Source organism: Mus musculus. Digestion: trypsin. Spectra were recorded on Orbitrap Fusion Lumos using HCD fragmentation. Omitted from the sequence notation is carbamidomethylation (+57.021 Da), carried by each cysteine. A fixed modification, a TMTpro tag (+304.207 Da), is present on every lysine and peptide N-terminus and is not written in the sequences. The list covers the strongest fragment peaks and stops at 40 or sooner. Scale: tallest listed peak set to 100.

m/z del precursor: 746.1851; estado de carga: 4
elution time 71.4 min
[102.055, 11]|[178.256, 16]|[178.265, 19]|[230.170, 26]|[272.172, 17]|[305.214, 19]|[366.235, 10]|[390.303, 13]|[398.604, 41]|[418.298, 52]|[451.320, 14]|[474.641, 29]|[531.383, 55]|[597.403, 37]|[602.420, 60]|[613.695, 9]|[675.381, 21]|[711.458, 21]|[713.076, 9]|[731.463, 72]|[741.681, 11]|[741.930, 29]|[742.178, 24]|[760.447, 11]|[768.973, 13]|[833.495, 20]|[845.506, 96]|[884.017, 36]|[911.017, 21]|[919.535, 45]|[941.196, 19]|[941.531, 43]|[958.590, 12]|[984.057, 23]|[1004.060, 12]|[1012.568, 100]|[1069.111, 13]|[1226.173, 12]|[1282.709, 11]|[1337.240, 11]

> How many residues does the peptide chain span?
Its length is 19 residues.

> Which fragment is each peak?
272.172 -> y2 +PR | 597.403 -> y5^2 +KGK | 398.604 -> y5^3 | 711.458 -> y7^2 +LD | 474.641 -> y7^3 | 768.973 -> y8^2 +D | 833.495 -> y9^2 +E | 884.017 -> y10^2 +T | 919.535 -> y11^2 +A | 984.057 -> y12^2 +E | 1012.568 -> y13^2 +G | 675.381 -> y13^3 | 1069.111 -> y14^2 +L | 713.076 -> y14^3 | 1226.173 -> y17^2 +AEN | 1282.709 -> y18^2 +L | 418.298 -> b1 +I | 531.383 -> b2 +L | 602.420 -> b3 +A | 731.463 -> b4 +E | 845.506 -> b5 +N | 958.590 -> b6 +L | 911.017 -> y11-17^2 | 1004.060 -> y13-17^2 | 390.303 -> a1 | 741.681 -> precursor-18^4 | 741.930 -> precursor-17^4 | 102.055 -> imm E | 305.214 -> intact tag | 742.178 -> precursor-17^4+i

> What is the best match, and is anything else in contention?
ILAENLGEATEDLDKGKPR, 99%

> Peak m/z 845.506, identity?
m/z 845.506 is b5: the first 5 residues (ILAEN), charge 1+.